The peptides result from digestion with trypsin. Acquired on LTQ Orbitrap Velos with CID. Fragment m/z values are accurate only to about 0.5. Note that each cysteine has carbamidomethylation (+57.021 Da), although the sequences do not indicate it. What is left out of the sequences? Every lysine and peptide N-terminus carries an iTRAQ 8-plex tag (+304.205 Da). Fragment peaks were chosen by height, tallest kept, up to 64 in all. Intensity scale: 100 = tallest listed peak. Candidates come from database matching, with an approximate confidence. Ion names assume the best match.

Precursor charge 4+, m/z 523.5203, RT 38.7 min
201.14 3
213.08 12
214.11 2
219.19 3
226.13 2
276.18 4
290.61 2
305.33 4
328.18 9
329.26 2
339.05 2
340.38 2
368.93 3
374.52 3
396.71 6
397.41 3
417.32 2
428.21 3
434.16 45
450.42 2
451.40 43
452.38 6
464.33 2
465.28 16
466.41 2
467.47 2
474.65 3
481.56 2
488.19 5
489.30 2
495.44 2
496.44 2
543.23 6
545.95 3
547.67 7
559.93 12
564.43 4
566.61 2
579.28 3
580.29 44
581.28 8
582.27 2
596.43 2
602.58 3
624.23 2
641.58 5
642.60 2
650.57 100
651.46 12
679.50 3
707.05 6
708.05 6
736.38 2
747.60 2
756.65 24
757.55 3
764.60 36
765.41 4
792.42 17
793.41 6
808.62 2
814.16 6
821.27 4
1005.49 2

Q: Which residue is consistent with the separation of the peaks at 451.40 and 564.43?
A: A difference of 113.03 is observed; it matches leucine or isoleucine (L/I), residue mass 113.08.

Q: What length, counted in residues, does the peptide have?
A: Residues: 13.

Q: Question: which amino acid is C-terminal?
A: It is lysine (K).

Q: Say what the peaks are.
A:
- 434.16: y9+++
- 451.40: y1
- 452.38: y1 isotope
- 465.28: b1
- 466.41: b1 isotope
- 564.43: y2
- 580.29: b2
- 581.28: b2 isotope
- 650.57: y9++
- 679.50: y3
- 708.05: y10++
- 756.65: y11++
- 764.60: b11++
- 792.42: b4
- 793.41: b4 isotope
- 814.16: y12++

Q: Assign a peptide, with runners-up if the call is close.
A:
- CDPDPASHVEDLK (0.99)